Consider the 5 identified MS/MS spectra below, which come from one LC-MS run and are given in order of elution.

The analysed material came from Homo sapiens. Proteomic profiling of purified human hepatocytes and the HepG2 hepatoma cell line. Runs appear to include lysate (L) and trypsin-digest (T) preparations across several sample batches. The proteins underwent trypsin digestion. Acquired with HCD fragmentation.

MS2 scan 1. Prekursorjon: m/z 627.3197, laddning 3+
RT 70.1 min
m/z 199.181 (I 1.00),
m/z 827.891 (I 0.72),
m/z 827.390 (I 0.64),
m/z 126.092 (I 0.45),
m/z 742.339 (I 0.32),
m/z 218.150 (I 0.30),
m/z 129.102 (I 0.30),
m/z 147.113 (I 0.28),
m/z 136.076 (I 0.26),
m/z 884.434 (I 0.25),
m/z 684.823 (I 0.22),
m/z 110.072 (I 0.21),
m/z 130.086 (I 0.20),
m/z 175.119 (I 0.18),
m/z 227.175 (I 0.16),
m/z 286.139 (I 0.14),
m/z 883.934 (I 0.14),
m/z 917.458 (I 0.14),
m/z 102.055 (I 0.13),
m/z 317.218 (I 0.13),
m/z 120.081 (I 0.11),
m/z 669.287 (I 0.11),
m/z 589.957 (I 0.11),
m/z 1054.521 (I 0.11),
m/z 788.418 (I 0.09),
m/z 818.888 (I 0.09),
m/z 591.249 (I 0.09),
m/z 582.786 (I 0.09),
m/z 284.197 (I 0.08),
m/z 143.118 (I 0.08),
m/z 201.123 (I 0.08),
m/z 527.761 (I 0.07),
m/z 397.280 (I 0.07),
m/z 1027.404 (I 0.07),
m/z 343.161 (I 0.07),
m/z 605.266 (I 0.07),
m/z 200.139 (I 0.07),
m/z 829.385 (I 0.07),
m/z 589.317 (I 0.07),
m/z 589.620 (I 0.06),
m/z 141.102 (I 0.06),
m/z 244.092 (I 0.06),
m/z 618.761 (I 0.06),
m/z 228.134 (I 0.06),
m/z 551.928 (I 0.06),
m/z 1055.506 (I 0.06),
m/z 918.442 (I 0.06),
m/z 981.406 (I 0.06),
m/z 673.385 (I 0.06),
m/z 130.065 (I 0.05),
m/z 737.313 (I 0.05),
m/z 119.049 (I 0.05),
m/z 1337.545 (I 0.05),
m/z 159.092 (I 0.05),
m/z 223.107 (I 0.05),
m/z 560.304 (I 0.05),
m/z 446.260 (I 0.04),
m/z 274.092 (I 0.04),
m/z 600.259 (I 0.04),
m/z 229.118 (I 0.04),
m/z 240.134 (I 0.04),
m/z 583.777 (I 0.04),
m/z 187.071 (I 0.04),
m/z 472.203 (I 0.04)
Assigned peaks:
ion	m/z
y1	147.113
y2	218.150
y3	317.218
y4	446.260
y5	560.304
y6	673.385
y7	788.418
y8	917.458
y9	1054.521
y9^2	527.761
y12^2	684.823
y13^2	742.339
y14^2	827.390
y14^3	551.928
y15^2	883.934
y15^3	589.620
b2	227.175
b3	397.280
y1-H2O	129.102
y1-NH3	130.086
y2-H2O	200.139
y2-NH3	201.123
y10-H2O^2	582.786
a2	199.181
internal GE	187.071
internal LN	228.134
internal DL	229.118
internal NE	244.092
internal IK(+42.01)	284.197
internal K(+42.01)D	286.139
internal K(+42.01)DG	343.161
internal K(+42.01)DGE	472.203
Imm-E	102.055
Imm-H	110.072
Imm-K(ac)-NH3	126.092
Imm-K(ac)	143.118
y15^3 isotope	589.957
y14^2 isotope	827.891
y15^2 isotope	884.434
Peptide matches:
1. IIK(+42.01)DGEQHEDLNEVAK | confident
Modifications: acetylation on K3 | Formula: C80H130N22O30 | Backbone bonds with an ion: 13 of 15 | Organism: Homo sapiens

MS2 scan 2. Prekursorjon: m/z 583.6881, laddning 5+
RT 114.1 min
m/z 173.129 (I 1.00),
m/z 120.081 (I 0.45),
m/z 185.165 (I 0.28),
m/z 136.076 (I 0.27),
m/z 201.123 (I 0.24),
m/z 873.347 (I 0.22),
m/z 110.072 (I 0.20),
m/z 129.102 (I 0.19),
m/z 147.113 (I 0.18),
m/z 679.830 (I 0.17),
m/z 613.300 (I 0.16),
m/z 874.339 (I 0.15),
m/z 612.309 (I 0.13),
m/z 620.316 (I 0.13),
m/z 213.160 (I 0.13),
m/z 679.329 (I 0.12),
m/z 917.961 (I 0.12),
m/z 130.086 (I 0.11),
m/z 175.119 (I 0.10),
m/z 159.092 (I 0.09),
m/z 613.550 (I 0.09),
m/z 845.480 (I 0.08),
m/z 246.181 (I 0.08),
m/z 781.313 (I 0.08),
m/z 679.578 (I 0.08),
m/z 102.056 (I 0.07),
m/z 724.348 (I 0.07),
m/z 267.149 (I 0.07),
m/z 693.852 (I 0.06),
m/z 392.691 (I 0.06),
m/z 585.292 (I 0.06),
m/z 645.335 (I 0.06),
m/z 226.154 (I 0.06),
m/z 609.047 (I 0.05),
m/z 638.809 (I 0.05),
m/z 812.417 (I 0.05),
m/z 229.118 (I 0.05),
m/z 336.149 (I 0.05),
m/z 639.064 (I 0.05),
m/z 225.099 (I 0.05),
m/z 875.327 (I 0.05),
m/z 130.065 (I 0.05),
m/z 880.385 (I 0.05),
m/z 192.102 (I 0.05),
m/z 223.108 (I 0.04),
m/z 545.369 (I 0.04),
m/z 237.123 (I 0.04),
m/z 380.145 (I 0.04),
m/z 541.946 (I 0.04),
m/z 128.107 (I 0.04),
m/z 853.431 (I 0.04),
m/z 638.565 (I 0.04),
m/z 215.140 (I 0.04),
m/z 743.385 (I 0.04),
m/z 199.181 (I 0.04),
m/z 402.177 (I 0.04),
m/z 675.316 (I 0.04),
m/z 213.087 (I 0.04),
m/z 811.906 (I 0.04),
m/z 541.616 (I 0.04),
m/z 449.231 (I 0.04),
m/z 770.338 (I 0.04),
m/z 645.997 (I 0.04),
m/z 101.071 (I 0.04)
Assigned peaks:
ion	m/z
y1	147.113
y2	246.181
y3^2	173.129
y5	545.369
y9	845.480
y14^2	743.385
y15^3	541.616
y17^2	917.961
y17^3	612.309
y18^3	645.335
b2	201.123
y1-H2O	129.102
y1-NH3	130.086
internal PD	213.087
internal HS	225.099
internal PK	226.154
internal EV	229.118
internal SYE	380.145
internal YTH	402.177
Imm-E	102.056
Imm-H	110.072
Imm-Y	136.076
Imm-W	159.092
y15^3 isotope	541.946
Peptide matches:
1. SLYTHSYEVPDHDNWPKGAGDLSVVK | probable
Modifications: none | Formula: C131H192N34O42 | Backbone bonds with an ion: 10 of 25 | Organism: Homo sapiens

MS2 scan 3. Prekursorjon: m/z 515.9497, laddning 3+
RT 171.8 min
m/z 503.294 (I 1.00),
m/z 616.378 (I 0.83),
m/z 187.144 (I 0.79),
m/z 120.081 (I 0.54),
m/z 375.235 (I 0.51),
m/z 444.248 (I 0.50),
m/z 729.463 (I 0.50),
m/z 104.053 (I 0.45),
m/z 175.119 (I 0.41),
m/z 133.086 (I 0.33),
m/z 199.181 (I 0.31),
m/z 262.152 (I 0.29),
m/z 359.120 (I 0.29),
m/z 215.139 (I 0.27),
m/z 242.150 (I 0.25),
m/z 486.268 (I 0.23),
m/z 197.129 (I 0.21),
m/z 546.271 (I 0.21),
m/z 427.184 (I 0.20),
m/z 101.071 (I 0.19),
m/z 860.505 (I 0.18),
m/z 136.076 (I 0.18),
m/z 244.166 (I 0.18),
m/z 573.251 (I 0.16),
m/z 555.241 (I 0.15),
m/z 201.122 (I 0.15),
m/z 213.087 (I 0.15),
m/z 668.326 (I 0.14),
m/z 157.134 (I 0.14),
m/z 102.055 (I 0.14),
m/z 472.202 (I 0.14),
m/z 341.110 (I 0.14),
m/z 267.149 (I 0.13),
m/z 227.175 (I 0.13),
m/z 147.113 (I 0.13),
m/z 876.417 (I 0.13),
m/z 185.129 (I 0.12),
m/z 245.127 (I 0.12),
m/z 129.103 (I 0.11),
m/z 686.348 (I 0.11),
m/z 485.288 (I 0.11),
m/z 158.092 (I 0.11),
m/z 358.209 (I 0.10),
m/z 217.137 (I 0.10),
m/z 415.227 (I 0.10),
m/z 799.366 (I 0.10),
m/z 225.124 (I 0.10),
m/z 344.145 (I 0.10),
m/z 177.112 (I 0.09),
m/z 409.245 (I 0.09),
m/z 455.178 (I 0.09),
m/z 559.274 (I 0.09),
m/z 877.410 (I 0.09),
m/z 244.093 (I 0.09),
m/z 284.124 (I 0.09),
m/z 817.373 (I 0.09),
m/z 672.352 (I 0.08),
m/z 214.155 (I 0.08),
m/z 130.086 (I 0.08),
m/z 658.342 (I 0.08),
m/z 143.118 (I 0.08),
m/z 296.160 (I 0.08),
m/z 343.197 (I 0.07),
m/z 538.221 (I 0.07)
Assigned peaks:
ion	m/z
y1	175.119
y2	262.152
y3	375.235
y4	503.294
y5	616.378
y6	729.463
y7	860.505
b2	215.139
b3	343.197
b5	573.251
b7	817.373
y1-NH3	158.092
y2-NH3	245.127
y3-NH3	358.209
y4-H2O	485.288
y4-NH3	486.268
b2-H2O	197.129
b5-H2O	555.241
b6-H2O	668.326
b7-H2O	799.366
a2	187.144
internal LL-CO	199.181
internal LS	201.122
internal IQ-CO	214.155
internal LL	227.175
internal IQ	242.150
internal QN(+0.98)	244.093
internal N(+0.98)DI	344.145
internal QN(+0.98)D	359.120
internal IQN(+0.98)D	472.202
Imm-Q	101.071
Imm-M	104.053
Peptide matches:
1. TIQN(+0.98)DIMLLQLSR | probable
Modifications: deamidation on N4 | Formula: C66H116N18O22S | Backbone bonds with an ion: 10 of 12 | Organism: Homo sapiens

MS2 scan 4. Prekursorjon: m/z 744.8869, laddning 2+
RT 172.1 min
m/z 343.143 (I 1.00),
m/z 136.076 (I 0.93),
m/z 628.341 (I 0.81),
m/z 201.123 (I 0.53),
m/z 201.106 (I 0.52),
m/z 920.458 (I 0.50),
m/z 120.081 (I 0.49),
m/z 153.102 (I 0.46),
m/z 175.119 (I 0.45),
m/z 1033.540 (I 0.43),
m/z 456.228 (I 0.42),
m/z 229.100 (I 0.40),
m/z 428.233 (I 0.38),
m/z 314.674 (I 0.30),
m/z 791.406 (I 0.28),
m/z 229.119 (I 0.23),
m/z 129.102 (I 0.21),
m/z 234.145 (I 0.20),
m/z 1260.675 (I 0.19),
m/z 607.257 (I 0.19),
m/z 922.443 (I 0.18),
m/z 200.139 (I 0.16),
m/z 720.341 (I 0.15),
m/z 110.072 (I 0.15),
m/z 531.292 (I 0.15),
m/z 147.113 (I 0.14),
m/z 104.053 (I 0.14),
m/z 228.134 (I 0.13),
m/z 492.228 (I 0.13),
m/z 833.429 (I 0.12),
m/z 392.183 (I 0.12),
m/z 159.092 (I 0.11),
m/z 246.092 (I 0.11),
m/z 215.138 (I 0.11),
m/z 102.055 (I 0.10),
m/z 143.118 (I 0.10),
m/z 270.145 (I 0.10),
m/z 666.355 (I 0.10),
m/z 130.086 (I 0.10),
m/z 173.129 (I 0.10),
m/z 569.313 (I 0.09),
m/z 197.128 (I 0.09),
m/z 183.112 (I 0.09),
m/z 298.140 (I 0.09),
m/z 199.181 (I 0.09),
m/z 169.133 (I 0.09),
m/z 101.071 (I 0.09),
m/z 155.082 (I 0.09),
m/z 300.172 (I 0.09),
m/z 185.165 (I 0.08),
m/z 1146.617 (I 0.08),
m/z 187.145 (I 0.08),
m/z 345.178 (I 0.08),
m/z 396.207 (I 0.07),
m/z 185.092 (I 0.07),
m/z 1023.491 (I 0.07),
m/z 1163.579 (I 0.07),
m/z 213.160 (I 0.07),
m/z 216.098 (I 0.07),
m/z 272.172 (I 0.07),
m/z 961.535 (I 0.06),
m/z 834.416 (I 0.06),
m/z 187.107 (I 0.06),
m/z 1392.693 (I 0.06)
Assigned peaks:
ion	m/z
y1	147.113
y2	234.145
y4	492.228
y5	607.257
y6	720.341
y7	833.429
y8	920.458
y9	1033.540
y10	1146.617
y11	1260.675
b2	229.100
b3	343.143
b4	456.228
b5	569.313
y1-H2O	129.102
y1-NH3	130.086
y3-H2O	345.178
a2	201.106
a4	428.233
Imm-E	102.055
Imm-M	104.053
Peptide matches:
1. PMNIISLIDEESK | confident
Modifications: none | Formula: C64H109N15O23S | Backbone bonds with an ion: 10 of 12 | Organism: Homo sapiens

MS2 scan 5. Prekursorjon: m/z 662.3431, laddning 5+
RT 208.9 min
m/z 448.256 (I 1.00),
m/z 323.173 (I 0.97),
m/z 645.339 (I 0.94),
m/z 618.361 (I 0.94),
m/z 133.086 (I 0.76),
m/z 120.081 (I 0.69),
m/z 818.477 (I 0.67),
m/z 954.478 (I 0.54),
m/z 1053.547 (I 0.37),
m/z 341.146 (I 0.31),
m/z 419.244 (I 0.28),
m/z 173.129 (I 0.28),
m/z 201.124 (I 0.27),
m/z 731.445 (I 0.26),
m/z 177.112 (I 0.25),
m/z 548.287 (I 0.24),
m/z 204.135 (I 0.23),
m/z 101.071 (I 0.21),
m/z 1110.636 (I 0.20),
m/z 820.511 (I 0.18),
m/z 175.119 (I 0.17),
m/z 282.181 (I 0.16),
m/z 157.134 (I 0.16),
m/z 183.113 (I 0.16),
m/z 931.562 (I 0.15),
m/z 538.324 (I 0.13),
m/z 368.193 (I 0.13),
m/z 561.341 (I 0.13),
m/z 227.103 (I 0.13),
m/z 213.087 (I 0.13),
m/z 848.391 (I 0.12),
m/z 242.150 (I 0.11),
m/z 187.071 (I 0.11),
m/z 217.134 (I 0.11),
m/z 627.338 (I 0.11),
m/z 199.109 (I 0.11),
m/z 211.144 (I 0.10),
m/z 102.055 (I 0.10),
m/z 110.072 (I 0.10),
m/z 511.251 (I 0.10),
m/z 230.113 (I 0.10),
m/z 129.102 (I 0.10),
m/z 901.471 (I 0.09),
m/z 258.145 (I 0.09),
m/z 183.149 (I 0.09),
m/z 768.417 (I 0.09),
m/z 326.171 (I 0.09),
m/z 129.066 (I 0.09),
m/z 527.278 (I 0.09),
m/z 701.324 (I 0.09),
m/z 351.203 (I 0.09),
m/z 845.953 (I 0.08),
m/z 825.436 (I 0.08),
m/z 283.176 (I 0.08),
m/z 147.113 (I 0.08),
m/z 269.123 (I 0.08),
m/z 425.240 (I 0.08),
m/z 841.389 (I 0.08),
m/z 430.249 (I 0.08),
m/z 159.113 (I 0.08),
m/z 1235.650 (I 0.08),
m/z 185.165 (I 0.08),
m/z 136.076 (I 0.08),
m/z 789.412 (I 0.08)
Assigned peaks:
ion	m/z
y1	175.119
y3	419.244
y4	548.287
y5	645.339
y5^2	323.173
y10	1110.636
y14^2	789.412
y15^2	845.953
b2	129.066
y16-NH3^2	901.471
b4-H2O	269.123
b5-H2O	368.193
b8-H2O	701.324
b9-H2O	848.391
a2	101.071
internal AGT	230.113
internal GTV	258.145
internal PAL	282.181
internal PDQ	341.146
internal PDQVA	511.251
Imm-E	102.055
Imm-H	110.072
Imm-F	120.081
Peptide matches:
1. GAGTVFDAFPDQVAIQLNDTHPALAIPELMR | probable
Modifications: none | Formula: C148H231N39O45S | Backbone bonds with an ion: 8 of 30 | Organism: Homo sapiens